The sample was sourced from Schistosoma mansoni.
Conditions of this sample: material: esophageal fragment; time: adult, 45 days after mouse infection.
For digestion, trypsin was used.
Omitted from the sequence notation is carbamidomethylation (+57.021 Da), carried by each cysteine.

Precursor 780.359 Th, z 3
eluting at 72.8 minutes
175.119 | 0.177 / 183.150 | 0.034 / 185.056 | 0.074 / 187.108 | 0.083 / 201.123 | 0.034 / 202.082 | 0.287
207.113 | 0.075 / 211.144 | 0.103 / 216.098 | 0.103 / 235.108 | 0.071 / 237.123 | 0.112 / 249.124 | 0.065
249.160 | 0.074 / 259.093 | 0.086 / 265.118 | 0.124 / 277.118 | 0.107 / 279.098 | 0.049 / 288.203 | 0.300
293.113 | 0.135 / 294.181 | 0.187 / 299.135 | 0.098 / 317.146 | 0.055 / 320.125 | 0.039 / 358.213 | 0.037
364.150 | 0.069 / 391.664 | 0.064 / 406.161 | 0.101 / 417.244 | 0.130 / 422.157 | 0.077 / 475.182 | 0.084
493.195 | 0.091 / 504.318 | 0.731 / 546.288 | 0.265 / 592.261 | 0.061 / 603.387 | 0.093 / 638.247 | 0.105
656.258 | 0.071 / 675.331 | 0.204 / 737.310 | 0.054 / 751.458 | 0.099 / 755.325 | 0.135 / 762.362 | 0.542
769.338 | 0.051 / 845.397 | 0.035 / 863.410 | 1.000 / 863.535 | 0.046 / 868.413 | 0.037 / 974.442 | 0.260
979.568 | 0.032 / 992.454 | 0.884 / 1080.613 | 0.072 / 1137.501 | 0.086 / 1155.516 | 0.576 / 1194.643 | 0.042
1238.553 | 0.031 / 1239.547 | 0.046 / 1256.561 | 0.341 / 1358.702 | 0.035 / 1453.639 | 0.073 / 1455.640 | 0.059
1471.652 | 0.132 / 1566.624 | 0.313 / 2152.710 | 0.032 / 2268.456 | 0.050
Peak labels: y1 +R = 175.12; y2 +L = 288.20; y3 +E = 417.24; y4 +E = 546.29; y5 +E = 675.33; y6 +S = 762.36; y7 +T = 863.41; y8 +E = 992.45; y9 +Y = 1155.52; y10 +T = 1256.56; y12 +SQ = 1471.65; b2 +VS = 187.11; b5 +FEE = 592.26; b6 +Y = 755.33; b7 +I = 868.41; y7-18 = 845.40; y8-18 = 974.44; y9-18 = 1137.50; y10-18 = 1238.55; y10-17 = 1239.55; y12-18 = 1453.64; b6-18 = 737.31; IS internal = 201.12; SF-28 internal = 207.11; SQ internal = 216.10; SF internal = 235.11; TY-28 internal = 237.12; FE-28 internal = 249.12; EE internal = 259.09; TY internal = 265.12; FE internal = 277.12; EY internal = 293.11; SQT-18 internal = 299.14; SQT internal = 317.15; SFE internal = 364.15; FEE internal = 406.16; EEY internal = 422.16; SFEE internal = 493.20
Ranked matches: {"VSFEEYISQTYETSEEELR": "99%"}
Formula: C102H151N23O40
Calculated monoisotopic mass: 2338.0489 Da
Share of listed intensity explained: 71%
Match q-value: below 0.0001
Source protein: Reticulocalbin-3 (A0A3Q0KJY8)
Species: Schistosoma mansoni
Precursor neutral mass: 2338.055 Da
Order taken from the database: V1-S2, F3-E5, S8-Q9
Likely also present: SNYDTDLFVPLFK (2+, m/z 779.89): b2 = 202.08; y2 = 294.18; y4 = 504.32; y5 = 603.39; y7 = 863.54; y10 = 1194.64